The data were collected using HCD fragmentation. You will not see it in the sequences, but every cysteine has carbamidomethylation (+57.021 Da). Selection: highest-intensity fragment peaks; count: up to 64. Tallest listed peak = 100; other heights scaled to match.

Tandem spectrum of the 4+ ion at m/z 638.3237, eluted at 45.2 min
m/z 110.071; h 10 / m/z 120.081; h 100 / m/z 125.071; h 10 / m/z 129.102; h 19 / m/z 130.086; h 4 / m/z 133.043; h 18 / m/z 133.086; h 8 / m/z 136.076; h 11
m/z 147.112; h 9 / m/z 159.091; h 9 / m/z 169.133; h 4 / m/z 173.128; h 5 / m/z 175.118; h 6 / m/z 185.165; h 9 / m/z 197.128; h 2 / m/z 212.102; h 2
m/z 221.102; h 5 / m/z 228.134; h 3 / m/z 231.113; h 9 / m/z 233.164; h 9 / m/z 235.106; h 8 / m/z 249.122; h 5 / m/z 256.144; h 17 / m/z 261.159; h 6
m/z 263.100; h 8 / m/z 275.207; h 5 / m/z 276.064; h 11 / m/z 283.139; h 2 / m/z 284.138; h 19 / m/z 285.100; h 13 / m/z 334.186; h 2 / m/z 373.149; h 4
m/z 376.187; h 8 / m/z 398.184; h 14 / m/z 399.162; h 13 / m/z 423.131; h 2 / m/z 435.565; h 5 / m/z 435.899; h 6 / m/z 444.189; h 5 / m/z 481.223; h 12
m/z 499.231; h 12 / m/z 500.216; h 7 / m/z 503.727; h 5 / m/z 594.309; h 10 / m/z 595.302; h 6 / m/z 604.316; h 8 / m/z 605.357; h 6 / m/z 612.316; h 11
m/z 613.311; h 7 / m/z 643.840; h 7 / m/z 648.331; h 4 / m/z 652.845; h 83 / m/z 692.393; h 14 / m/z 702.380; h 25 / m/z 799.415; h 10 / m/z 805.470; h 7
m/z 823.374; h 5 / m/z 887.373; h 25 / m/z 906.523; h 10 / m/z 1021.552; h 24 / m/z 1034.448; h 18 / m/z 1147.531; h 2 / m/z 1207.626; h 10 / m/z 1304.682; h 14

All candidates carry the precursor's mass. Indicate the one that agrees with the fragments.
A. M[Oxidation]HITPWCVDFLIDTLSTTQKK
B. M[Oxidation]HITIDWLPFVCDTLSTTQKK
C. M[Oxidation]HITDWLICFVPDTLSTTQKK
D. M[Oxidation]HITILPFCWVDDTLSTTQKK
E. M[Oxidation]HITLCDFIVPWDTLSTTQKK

E, sequence M[Oxidation]HITLCDFIVPWDTLSTTQKK. Match counts for b and y ions: 10 for A, 11 for B, 10 for C, 11 for D and 21 for E.

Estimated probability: 99%
Annotated peaks: Imm-H 110.071 | Imm-F 120.081 | y1-H2O 129.102 | y1-NH3 130.086 | Imm-C(cam) 133.043 | y1 147.112 | Imm-W 159.091 | VP-CO internal 169.133 | VP internal 197.128 | b2-CH4SO 221.102 | FI-CO internal 233.164 | DF-CO internal 235.106 | PW-CO internal 256.144 | FI internal 261.159 | DF internal 263.100 | y2 275.207 | CD internal 276.064 | PW internal 284.138 | b2 285.100 | b3-CH4SO 334.186 | DFI internal 376.187 | b3 398.184 | PWD internal 399.162 | CDF internal 423.131 | y11³⁺ 435.565 | y11³⁺+i 435.899 | b7²⁺ 444.189 | b4-H2O 481.223 | b4 499.231 | PWDT internal 500.216 | b5-H2O 594.309 | y10²⁺ 604.316 | y5 605.357 | b5 612.316 | y11-H2O²⁺ 643.840 | y11²⁺ 652.845 | y6 692.393 | y12²⁺ 702.380 | y7 805.470 | b7-CH4SO 823.374 | b7 887.373 | y8 906.523 | y9 1021.552 | b8 1034.448 | b9 1147.531 | y10 1207.626 | y11 1304.682